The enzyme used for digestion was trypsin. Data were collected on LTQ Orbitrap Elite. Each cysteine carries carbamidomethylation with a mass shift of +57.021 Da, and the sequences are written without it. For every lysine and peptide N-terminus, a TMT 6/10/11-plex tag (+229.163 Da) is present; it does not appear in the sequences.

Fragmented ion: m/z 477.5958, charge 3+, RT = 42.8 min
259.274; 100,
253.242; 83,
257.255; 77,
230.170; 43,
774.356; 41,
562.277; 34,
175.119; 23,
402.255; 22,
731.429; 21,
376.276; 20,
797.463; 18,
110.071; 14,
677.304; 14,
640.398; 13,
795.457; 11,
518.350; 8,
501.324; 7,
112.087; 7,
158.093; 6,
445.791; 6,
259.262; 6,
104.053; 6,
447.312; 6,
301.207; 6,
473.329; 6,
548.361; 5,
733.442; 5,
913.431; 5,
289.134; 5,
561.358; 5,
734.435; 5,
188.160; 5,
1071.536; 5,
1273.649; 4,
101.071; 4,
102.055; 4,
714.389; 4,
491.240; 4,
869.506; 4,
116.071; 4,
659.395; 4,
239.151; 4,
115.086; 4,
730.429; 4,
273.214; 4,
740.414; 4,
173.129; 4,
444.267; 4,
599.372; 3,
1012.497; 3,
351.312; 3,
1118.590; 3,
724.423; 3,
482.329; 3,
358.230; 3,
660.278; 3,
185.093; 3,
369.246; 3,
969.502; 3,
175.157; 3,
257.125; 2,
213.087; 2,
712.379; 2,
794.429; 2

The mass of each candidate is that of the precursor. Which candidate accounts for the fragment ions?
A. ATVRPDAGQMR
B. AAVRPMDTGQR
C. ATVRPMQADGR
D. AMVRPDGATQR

A, i.e. ATVRPDAGQMR. The b and y ion matches total 9 for A, 2 for B, 6 for C and 2 for D.

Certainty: 99%
Annotated peaks: 101.071 is imm(Q), 104.053 is imm(M), 112.087 is imm(R-NH3), 158.093 is y1-NH3, 175.119 is y1, 230.170 is tag ion, 257.125 is internal AGQ, 273.214 is a1, 289.134 is y2-NH3, 301.207 is b1, 402.255 is b2, 473.329 is a3, 491.240 is y4, 501.324 is b3, 562.277 is y5, 640.398 is b4-NH3, 660.278 is y6-NH3, 677.304 is y6, 774.356 is y7, 869.506 is b6, 913.431 is y8-NH3, 1012.497 is y9-NH3